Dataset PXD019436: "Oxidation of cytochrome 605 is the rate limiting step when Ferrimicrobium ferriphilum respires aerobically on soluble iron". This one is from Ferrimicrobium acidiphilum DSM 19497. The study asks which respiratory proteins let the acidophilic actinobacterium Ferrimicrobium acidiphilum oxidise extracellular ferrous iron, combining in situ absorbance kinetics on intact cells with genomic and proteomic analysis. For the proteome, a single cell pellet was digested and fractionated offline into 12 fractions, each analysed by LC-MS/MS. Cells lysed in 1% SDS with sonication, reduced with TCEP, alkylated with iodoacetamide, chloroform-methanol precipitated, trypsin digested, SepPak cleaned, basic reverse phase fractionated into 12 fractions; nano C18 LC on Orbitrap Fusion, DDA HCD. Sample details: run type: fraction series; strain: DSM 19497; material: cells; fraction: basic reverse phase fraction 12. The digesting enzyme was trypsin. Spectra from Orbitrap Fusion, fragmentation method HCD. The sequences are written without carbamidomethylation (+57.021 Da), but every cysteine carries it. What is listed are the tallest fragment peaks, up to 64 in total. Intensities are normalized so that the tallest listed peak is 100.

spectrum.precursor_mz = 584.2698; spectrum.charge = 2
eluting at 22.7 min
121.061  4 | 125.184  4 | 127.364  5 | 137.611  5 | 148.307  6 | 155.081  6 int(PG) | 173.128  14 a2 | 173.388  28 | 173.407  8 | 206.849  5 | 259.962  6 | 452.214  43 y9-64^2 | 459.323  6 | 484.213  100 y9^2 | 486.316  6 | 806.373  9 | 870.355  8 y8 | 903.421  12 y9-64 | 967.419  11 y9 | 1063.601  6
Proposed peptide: SLPGMM(ox)M(ox)AAAR - long shot, 20% or SLPGM(ox)M(ox)MAAAR - long shot, 20% or SLPGM(ox)MM(ox)AAAR - long shot, 15%
Observed mass: 1166.525 Da